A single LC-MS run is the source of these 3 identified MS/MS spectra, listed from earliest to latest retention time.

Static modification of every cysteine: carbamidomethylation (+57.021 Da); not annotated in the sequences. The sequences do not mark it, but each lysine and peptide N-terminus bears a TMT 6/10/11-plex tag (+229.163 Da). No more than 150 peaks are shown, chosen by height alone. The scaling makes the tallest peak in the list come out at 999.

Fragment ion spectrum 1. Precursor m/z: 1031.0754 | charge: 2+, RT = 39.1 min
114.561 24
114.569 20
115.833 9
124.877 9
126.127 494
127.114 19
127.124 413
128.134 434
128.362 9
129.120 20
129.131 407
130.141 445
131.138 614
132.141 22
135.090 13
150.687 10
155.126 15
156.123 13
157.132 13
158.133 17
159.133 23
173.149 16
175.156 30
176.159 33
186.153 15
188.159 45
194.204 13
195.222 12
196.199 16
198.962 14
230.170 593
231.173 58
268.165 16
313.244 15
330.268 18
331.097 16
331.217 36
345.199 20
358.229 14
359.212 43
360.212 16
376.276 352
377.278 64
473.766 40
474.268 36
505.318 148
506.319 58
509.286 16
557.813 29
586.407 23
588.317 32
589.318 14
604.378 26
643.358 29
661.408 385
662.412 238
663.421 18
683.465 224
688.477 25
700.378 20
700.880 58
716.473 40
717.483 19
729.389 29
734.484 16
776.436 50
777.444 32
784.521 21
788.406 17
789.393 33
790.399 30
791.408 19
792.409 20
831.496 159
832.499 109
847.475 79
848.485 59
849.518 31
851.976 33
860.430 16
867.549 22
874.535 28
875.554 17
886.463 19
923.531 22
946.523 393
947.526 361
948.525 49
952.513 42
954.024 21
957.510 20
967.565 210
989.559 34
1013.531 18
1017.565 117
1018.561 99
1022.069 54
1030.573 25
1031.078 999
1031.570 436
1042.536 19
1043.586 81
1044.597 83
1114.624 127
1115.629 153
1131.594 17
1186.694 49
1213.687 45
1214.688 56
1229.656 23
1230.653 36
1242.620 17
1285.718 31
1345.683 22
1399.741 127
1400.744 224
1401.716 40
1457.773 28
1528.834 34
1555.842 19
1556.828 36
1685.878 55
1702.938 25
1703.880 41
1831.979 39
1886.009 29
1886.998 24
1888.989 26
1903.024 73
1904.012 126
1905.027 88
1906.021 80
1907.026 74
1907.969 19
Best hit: EKDDAPVADGVEK at M+1
Assignment confidence: confident
Fragment ions: prec 2+ isotope at 1031.078; tag reporter at 131.138; intact tag at 230.170; tag reporter at 126.127; tag reporter at 130.141; tag reporter at 128.134; tag reporter at 127.124; tag reporter at 129.131; b(4) at 946.523; y(4) at 661.408; b(4) isotope at 947.526; y(1) at 376.276; y(4) isotope at 662.412; b(9) isotope at 1400.744; b(3) at 831.496; b(6) isotope at 1115.629; y(2) at 505.318; b(6) at 1114.624; b(9) at 1399.741; b(5) at 1017.565; b(3) isotope at 832.499; b(5) isotope at 1018.561; y(8) isotope at 1044.597; y(8) at 1043.586; y(6) at 847.475; y(1) isotope at 377.278; y(6) isotope at 848.485; b(9) 2+ isotope at 700.880; intact tag isotope at 231.173; y(2) isotope at 506.319; b(7) isotope at 1214.688; prec-NH3 2+ at 1022.069; y(5) at 776.436; b(4) 2nd isotope at 948.525; b(7) at 1213.687; b(1) at 359.212; b(2) at 716.473; y(7) 2+ at 473.766; a(1) at 331.217; y(7) 2+ isotope at 474.268; y(10) isotope at 1230.653; y(5) isotope at 777.444; int KDD at 588.317; b(6) 2+ at 557.813; y(3) at 604.378; a(2) at 688.477; prec 2+ at 1030.573; y(10) at 1229.656; tag reporter isotope at 132.141; b(9) 2+ at 700.378; b(11) at 1555.842; y(4) 2nd isotope at 663.421; int APV at 268.165; b(1) isotope at 360.212; int KDD isotope at 589.318

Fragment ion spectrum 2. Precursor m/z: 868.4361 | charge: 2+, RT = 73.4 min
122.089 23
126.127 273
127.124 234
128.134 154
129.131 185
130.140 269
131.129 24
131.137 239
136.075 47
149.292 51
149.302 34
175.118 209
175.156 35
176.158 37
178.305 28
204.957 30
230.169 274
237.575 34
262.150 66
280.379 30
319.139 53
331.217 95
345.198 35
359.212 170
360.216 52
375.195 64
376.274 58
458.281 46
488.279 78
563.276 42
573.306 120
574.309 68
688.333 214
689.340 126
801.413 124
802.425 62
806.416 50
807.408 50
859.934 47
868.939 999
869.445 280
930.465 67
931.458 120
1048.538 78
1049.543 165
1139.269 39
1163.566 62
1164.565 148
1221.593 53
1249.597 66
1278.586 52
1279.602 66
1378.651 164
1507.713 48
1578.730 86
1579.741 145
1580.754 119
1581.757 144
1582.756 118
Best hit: EVDDLEQW(+3.99)IAER
Assignment confidence: probable
Fragment ions: intact tag at 230.169; tag reporter at 126.127; tag reporter at 130.140; tag reporter at 131.137; tag reporter at 127.124; b(4) at 688.333; y(1) at 175.118; tag reporter at 129.131; b(1) at 359.212; tag reporter at 128.134; b(4) isotope at 689.340; b(5) at 801.413; b(3) at 573.306; a(1) at 331.217; y(8) at 1048.538; y(4) at 488.279; b(3) isotope at 574.309; b(6) at 930.465; y(3) at 375.195; y(9) at 1163.566; int QW(+3.99) at 319.139; b(1) isotope at 360.216; y(10) at 1278.586; y(6) at 806.416; prec-NH3 2+ at 859.934; b(2) at 458.281

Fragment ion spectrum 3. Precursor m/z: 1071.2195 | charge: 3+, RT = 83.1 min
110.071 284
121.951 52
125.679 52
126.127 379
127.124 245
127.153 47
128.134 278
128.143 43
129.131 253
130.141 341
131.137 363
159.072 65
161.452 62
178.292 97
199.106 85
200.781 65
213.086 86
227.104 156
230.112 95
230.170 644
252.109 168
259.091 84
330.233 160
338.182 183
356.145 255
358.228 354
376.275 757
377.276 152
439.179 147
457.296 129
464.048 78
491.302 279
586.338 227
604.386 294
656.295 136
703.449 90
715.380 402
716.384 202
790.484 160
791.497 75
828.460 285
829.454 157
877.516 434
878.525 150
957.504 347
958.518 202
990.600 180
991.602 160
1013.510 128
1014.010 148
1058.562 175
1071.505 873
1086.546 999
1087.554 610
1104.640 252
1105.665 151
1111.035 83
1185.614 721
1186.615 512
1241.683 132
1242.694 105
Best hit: QVEELEEVPEETQAEHNLSSVLDK at M+1
Assignment confidence: confident
Fragment ions: b(7) at 1086.546; y(1) at 376.275; b(8) at 1185.614; intact tag at 230.170; b(7) isotope at 1087.554; b(8) isotope at 1186.615; y(6) at 877.516; b(4) at 715.380; tag reporter at 126.127; tag reporter at 131.137; b(1) at 358.228; b(6) at 957.504; tag reporter at 130.141; y(3) at 604.386; b(5) at 828.460; immonium H at 110.071; y(2) at 491.302; tag reporter at 128.134; int PEE at 356.145; tag reporter at 129.131; y(8) at 1104.640; tag reporter at 127.124; b(3) at 586.338; b(4) isotope at 716.384; y(7) at 990.600; int HN at 252.109; y(5) at 790.484; y(7) isotope at 991.602; a(1) at 330.233; int PE at 227.104; y(1) isotope at 377.276; y(6) isotope at 878.525; y(16) 2+ isotope at 1014.010; b(2) at 457.296; y(16) 2+ at 1013.510; int TQ at 230.112; y(4) at 703.449; int PE-CO at 199.106; int EE at 259.091; b(17) 2+ at 1111.035; tag reporter at 128.143

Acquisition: The study covers Homo sapiens and Mus musculus. The enzyme used for digestion was trypsin. Acquired with HCD fragmentation.